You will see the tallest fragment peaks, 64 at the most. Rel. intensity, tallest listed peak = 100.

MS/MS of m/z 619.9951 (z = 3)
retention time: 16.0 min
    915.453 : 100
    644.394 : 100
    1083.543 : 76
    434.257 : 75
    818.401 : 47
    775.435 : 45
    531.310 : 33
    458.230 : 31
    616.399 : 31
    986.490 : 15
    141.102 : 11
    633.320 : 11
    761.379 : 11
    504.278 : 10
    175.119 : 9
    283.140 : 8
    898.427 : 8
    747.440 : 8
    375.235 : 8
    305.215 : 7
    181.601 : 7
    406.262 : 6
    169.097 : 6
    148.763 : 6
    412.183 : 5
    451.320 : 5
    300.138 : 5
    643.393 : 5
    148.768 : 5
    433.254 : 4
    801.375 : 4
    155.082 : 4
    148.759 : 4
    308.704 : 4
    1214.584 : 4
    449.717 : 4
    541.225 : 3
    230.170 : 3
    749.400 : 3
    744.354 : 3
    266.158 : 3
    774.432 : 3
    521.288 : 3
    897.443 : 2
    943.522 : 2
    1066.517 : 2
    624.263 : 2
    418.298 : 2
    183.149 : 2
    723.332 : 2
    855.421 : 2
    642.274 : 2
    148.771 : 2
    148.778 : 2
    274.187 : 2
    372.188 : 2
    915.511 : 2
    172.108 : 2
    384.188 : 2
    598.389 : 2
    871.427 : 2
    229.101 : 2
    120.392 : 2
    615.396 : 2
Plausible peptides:
* [+304.2071]-EPIMPAPGQEETVR (0.99)
PTMs: a TMTpro tag on the N-terminus; Chemical formula: C74[13C]7H133N19[15N]2O26S; Intensity explained: 90%; Backbone bonds with an ion: 13 of 13; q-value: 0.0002; Organism: Mus musculus; Observed mass: 1856.963 Da
Fragment assignments: [(141.102, "internal PA-CO"), (155.082, "internal PG"), (169.097, "internal PA"), (175.119, "y1"), (229.101, "internal MP"), (274.187, "y2"), (283.140, "internal PGQ"), (300.138, "internal MPA"), (305.215, "tag ion"), (372.188, "y6-H2O^2"), (375.235, "y3"), (406.262, "a1"), (412.183, "internal PGQE"), (434.257, "b1"), (449.717, "y8-NH3^2"), (458.230, "y8^2"), (504.278, "y4"), (531.310, "b2"), (541.225, "internal PGQEE"), (616.399, "a3"), (633.320, "y5"), (642.274, "internal PGQEET"), (644.394, "b3"), (744.354, "y6-NH3"), (747.440, "a4"), (761.379, "y6"), (775.435, "b4"), (801.375, "y7-NH3"), (818.401, "y7"), (897.443, "y8-H2O"), (898.427, "y8-NH3"), (915.453, "y8"), (943.522, "b6"), (986.490, "y9"), (1066.517, "y10-NH3"), (1083.543, "y10"), (1214.584, "y11")]

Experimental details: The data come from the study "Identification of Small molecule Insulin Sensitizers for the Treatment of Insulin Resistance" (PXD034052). Derived from Mus musculus. The study develops a luminescence-based high-throughput assay for GLUT4 translocation and identifies a small-molecule insulin sensitizer that acts through Unc119 proteins, independently of PPAR. Proteomics samples were TMTpro 16-plex labelled, pooled and fractionated, so each run holds a mix of conditions. Recorded for this sample: multiplex: pooled TMTpro-16plex channels of mixed experimental conditions. enzyme=trypsin. Mass spectrometer Orbitrap Eclipse, fragmentation HCD.